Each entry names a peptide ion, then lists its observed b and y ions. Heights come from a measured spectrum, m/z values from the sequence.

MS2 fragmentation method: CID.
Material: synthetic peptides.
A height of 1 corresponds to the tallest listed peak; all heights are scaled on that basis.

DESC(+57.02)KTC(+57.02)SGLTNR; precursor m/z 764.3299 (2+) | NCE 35
(1353.541, 0.052) <b12>
(1283.583, 0.030) <y11>
(1239.498, 0.026) <b11>
(1196.551, 0.038) <y10>
(1138.450, 0.025) <b10>
(1036.520, 0.267) <y9>
(1025.366, 0.042) <b9>
(968.345, 0.045) <b8>
(908.425, 0.771) <y8>
(881.313, 0.041) <b7>
(807.378, 0.401) <y7>
(721.282, 0.232) <b6>
(706.816, 1.000) <y12++>
(647.347, 0.199) <y6>
(642.295, 0.870) <y11++>
(620.253, 0.050) <b11++>
(620.234, 0.050) <b5>
(598.779, 0.200) <y10++>
(560.315, 0.135) <y5>
(518.764, 0.123) <y9++>
(513.187, 0.024) <b9++>
(503.294, 0.050) <y4>
(492.139, 0.061) <b4>
(441.160, 0.006) <b7++>
(390.210, 0.101) <y3>
(332.109, 0.029) <b3>
(289.162, 0.049) <y2>
(245.077, 0.028) <b2>

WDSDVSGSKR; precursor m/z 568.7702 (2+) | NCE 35
(962.421, 0.061) <b9>
(950.454, 0.105) <y9>
(835.427, 0.459) <y8>
(834.326, 0.020) <b8>
(748.395, 0.133) <y7>
(747.294, 0.013) <b7>
(690.273, 0.017) <b6>
(633.368, 0.336) <y6>
(603.241, 0.102) <b5>
(534.299, 0.586) <y5>
(504.173, 0.184) <b4>
(475.731, 0.179) <y9++>
(447.267, 0.183) <y4>
(418.217, 1.000) <y8++>
(390.246, 0.032) <y3>
(389.146, 0.080) <b3>
(317.188, 0.078) <y6++>
(303.214, 0.050) <y2>
(302.114, 0.121) <b2>
(267.653, 0.014) <y5++>
(175.119, 0.033) <y1>

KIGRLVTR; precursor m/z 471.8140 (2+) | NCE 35
(814.526, 0.085) <y7>
(768.509, 0.128) <b7>
(701.442, 0.090) <y6>
(667.461, 0.154) <b6>
(644.420, 0.065) <y5>
(568.393, 0.054) <b5>
(488.319, 0.259) <y4>
(455.309, 1.000) <b4>
(407.767, 0.471) <y7++>
(384.758, 0.100) <b7++>
(375.235, 0.407) <y3>
(351.224, 0.303) <y6++>
(334.234, 0.060) <b6++>
(299.208, 0.057) <b3>
(276.167, 0.080) <y2>
(242.186, 0.119) <b2>
(228.158, 0.036) <b4++>
(175.119, 0.468) <y1>

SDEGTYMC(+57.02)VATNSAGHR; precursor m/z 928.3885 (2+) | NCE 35
(1681.658, 0.080) <b16>
(1653.711, 0.008) <y15>
(1487.578, 0.029) <b14>
(1366.599, 0.264) <y12>
(1329.509, 0.024) <b12>
(1215.466, 0.026) <b11>
(1203.536, 0.585) <y11>
(1114.418, 0.036) <b10>
(1072.495, 0.805) <y10>
(1043.381, 0.107) <b9>
(944.312, 0.010) <b8>
(912.465, 0.413) <y9>
(841.333, 0.017) <b16++>
(827.359, 0.600) <y15++>
(813.396, 1.000) <y8>
(762.838, 0.255) <y14++>
(742.359, 0.409) <y7>
(734.327, 0.069) <y13++>
(683.803, 0.050) <y12++>
(653.241, 0.071) <b6>
(641.311, 0.267) <y6>
(602.271, 0.072) <y11++>
(527.268, 0.156) <y5>
(490.178, 0.049) <b5>
(440.236, 0.051) <y4>
(389.130, 0.021) <b4>
(369.199, 0.062) <y3>
(312.178, 0.044) <y2>

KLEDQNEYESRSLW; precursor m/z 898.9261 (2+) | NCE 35
(1668.750, 0.132) <y13>
(1592.755, 0.015) <b13>
(1555.666, 0.263) <y12>
(1479.671, 0.009) <b12>
(1426.623, 0.247) <y11>
(1392.639, 0.024) <b11>
(1311.596, 0.759) <y10>
(1236.538, 0.039) <b10>
(1183.538, 0.269) <y9>
(1149.506, 0.359) <b9>
(1069.495, 0.188) <y8>
(1020.463, 0.077) <b8>
(940.452, 0.493) <y7>
(857.400, 0.152) <b7>
(834.879, 0.051) <y13++>
(796.881, 1.000) <b13++>
(778.337, 0.080) <y12++>
(777.389, 0.264) <y6>
(740.339, 0.128) <b12++>
(728.357, 0.054) <b6>
(713.815, 0.010) <y11++>
(696.823, 0.213) <b11++>
(656.302, 0.006) <y10++>
(648.346, 0.559) <y5>
(614.314, 0.038) <b5>
(592.273, 0.003) <y9++>
(561.314, 0.097) <y4>
(535.251, 0.014) <y8++>
(510.735, 0.016) <b8++>
(486.256, 0.427) <b4>
(429.204, 0.004) <b7++>
(405.213, 0.005) <y3>
(371.229, 0.056) <b3>
(318.181, 0.010) <y2>

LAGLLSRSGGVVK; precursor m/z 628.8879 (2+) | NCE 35
(1143.684, 0.024) <y12>
(1110.663, 1.000) <b12>
(1072.647, 0.195) <y11>
(1015.626, 0.049) <y10>
(1011.595, 0.930) <b11>
(912.526, 0.186) <b10>
(902.542, 0.547) <y9>
(855.505, 0.068) <b9>
(798.483, 0.062) <b8>
(789.458, 0.556) <y8>
(711.451, 0.127) <b7>
(702.426, 0.112) <y7>
(572.346, 0.402) <y12++>
(555.835, 0.050) <b12++>
(555.350, 0.050) <b6>
(546.325, 0.129) <y6>
(536.827, 0.636) <y11++>
(508.317, 0.095) <y10++>
(506.301, 0.054) <b11++>
(468.318, 0.059) <b5>
(459.293, 0.087) <y5>
(456.767, 0.018) <b10++>
(451.775, 0.094) <y9++>
(428.256, 0.020) <b9++>
(402.271, 0.047) <y4>
(395.233, 0.043) <y8++>
(356.229, 0.036) <b7++>
(355.234, 0.174) <b4>
(351.716, 0.018) <y7++>
(345.250, 0.041) <y3>
(246.181, 0.174) <y2>
(242.150, 0.219) <b3>
(185.128, 0.034) <b2>

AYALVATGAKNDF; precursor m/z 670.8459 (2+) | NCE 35
(1175.605, 0.243) <b12>
(1106.584, 0.055) <y11>
(1060.579, 0.165) <b11>
(1035.547, 0.058) <y10>
(946.536, 0.247) <b10>
(922.463, 0.198) <y9>
(823.394, 0.516) <y8>
(818.441, 0.250) <b9>
(752.357, 0.452) <y7>
(747.404, 0.095) <b8>
(690.382, 0.212) <b7>
(651.310, 0.330) <y6>
(635.327, 0.026) <y12++>
(594.288, 0.145) <y5>
(589.334, 0.376) <b6>
(588.306, 1.000) <b12++>
(553.796, 0.019) <y11++>
(530.793, 0.024) <b11++>
(523.251, 0.214) <y4>
(518.297, 0.324) <b5>
(518.277, 0.324) <y10++>
(419.229, 0.179) <b4>
(412.201, 0.002) <y8++>
(395.156, 0.072) <y3>
(326.158, 0.001) <y6++>
(306.145, 0.139) <b3>
(281.113, 0.075) <y2>
(235.108, 0.065) <b2>

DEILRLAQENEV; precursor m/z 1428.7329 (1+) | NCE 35
(1313.706, 1.000) <y11>
(1311.654, 0.211) <b11>
(1184.663, 0.322) <y10>
(1182.611, 0.067) <b10>
(1071.579, 0.029) <y9>
(1068.568, 0.196) <b9>
(958.495, 0.029) <y8>
(939.526, 0.042) <b8>
(811.467, 0.020) <b7>
(802.394, 0.005) <y7>
(740.430, 0.012) <b6>
(689.310, 0.004) <y6>
(627.346, 0.043) <b5>
(618.273, 0.003) <y5>
(490.214, 0.001) <y4>
(471.245, 0.006) <b4>

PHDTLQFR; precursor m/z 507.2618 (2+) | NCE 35
(916.464, 0.041) <y7>
(839.405, 0.033) <b7>
(779.405, 1.000) <y6>
(692.336, 0.031) <b6>
(664.378, 0.264) <y5>
(564.278, 0.060) <b5>
(563.330, 0.069) <y4>
(458.735, 0.820) <y7++>
(451.194, 0.044) <b4>
(450.246, 0.170) <y3>
(420.206, 0.009) <b7++>
(390.206, 0.006) <y6++>
(350.146, 0.069) <b3>
(346.672, 0.002) <b6++>
(322.187, 0.049) <y2>
(282.169, 0.002) <y4++>
(235.119, 0.494) <b2>
(226.100, 0.006) <b4++>
(175.119, 0.028) <y1>

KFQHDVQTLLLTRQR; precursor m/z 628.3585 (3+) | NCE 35
(1580.891, 0.001) <b13>
(1424.790, 0.001) <b12>
(1342.780, 0.001) <y11>
(1323.742, 0.004) <b11>
(1227.753, 0.006) <y10>
(1210.658, 0.009) <b10>
(1128.685, 0.007) <y9>
(1097.574, 0.005) <b9>
(1000.626, 0.006) <y8>
(984.490, 0.009) <b8>
(899.578, 0.012) <y7>
(883.442, 0.069) <b7>
(877.987, 1.000) <y14++>
(854.978, 0.043) <b14++>
(804.452, 0.481) <y13++>
(790.949, 0.032) <b13++>
(786.494, 0.045) <y6>
(755.383, 0.019) <b6>
(740.423, 0.971) <y12++>
(673.410, 0.037) <y5>
(671.894, 0.447) <y11++>
(662.375, 0.031) <b11++>
(656.315, 0.101) <b5>
(614.380, 0.352) <y10++>
(605.833, 0.061) <b10++>
(564.846, 0.083) <y9++>
(560.326, 0.027) <y4>
(549.291, 0.055) <b9++>
(541.288, 0.058) <b4>
(500.817, 0.028) <y8++>
(492.749, 0.025) <b8++>
(459.279, 0.010) <y3>
(450.293, 0.015) <y7++>
(442.225, 0.022) <b7++>
(404.229, 0.024) <b3>
(393.751, 0.008) <y6++>
(378.195, 0.009) <b6++>
(337.209, 0.011) <y5++>
(328.661, 0.004) <b5++>
(303.178, 0.020) <y2>
(276.171, 0.059) <b2>
(271.148, 0.003) <b4++>
(230.143, 0.006) <y3++>

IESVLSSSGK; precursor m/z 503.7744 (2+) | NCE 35
(893.457, 0.055) <y9>
(860.436, 0.001) <b9>
(803.415, 0.005) <b8>
(764.415, 1.000) <y8>
(716.383, 0.005) <b7>
(677.383, 0.075) <y7>
(629.350, 0.012) <b6>
(578.314, 0.219) <y6>
(542.318, 0.047) <b5>
(465.230, 0.147) <y5>
(447.232, 0.006) <y9++>
(429.234, 0.053) <b4>
(378.198, 0.050) <y4>
(339.195, 0.001) <y7++>
(330.166, 0.046) <b3>
(291.166, 0.019) <y3>
(243.134, 0.355) <b2>
(233.119, 0.001) <y5++>
(204.134, 0.007) <y2>
(147.113, 0.001) <y1>